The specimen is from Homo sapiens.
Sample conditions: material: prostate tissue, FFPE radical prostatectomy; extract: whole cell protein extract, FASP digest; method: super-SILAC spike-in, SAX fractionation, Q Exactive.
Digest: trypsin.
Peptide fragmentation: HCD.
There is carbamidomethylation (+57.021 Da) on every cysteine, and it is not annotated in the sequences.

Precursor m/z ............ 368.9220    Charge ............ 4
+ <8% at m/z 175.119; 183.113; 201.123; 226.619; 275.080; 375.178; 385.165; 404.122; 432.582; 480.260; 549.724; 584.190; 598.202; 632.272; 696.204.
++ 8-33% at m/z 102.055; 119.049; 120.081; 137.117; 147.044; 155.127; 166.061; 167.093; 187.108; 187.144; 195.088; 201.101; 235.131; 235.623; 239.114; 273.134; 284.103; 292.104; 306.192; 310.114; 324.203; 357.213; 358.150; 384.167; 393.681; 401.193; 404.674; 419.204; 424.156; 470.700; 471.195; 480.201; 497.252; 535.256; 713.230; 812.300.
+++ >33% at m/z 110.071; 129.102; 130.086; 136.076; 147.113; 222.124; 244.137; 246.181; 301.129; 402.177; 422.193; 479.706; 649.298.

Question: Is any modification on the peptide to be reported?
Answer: Yes. What should be reported: deamidation on N5.

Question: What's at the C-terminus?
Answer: K = lysine.

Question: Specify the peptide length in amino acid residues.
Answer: 12 residues.

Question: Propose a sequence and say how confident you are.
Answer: YHTIN[Deamidated]GHNCEVK [0.99]

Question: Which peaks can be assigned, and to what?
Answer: y1 +K 147.11 | y2 +V 246.18 | y4 +CE 535.26 | y5 +N 649.30 | y6^2 +H 393.68 | y7^2 +G 422.19 | y8^2 +N[Deamidated] 479.71 | b2 +YH 301.13 | b3 +T 402.18 | b9^2 549.72 | y1-18 129.10 | y1-17 130.09 | y3-18 357.21 | y5-17 632.27 | y6-17^2 385.17 | y8-18^2 470.70 | y8-17^2 471.20 | b3-18 384.17 | b4-18 497.25 | a2 273.13 | GH-28 internal 167.09 | GH internal 195.09 | HT internal 239.11 | NC internal 275.08 | N[Deamidated]GH internal 310.11 | NCE internal 404.12 | N[Deamidated]GHN internal 424.16 | E immonium 102.06 | H immonium 110.07 | Y immonium 136.08